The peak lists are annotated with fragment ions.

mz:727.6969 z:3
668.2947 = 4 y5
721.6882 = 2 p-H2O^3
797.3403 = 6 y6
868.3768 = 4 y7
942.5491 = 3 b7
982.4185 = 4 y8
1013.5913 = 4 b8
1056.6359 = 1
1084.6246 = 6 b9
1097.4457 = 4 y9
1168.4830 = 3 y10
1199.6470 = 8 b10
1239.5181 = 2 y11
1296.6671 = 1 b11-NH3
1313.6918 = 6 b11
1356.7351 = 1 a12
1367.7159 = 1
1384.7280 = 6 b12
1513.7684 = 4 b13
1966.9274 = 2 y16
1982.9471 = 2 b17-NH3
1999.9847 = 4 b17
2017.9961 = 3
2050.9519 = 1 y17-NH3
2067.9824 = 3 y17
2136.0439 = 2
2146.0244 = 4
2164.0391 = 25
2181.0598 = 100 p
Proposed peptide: ITKRKWEAADNAESERNY (0.99)
Theoretical neutral mass: 2180.0610 Da
Precursor error: +3.6 ppm
Neutral mass: 2180.069 Da
Residues the ladder does not order: K3-E7, S14-N17

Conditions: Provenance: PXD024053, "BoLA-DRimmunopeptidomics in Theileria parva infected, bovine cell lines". Organism of origin: Bos taurus. Immunopeptidomics of Theileria parva-infected bovine lymphocyte cell lines with defined BoLA genotypes, to identify parasite peptides presented by BoLA-I and BoLA-DR as candidate T-cell antigens. These runs hold BoLA-DR (ILA-21) eluted peptides from individual cell lines, split into pooled odd and even HPLC fractions. Cell lysis, BoLA-I depletion then BoLA-DR immunoaffinity capture (ILA-21), acid elution, RP-HPLC fractionation with odd/even pooling; nanoLC-MS/MS on PepMap C18, HCD top20 on Orbitrap Fusion Lumos or Q Exactive HF-X. No protease digestion was performed before the peptides were measured.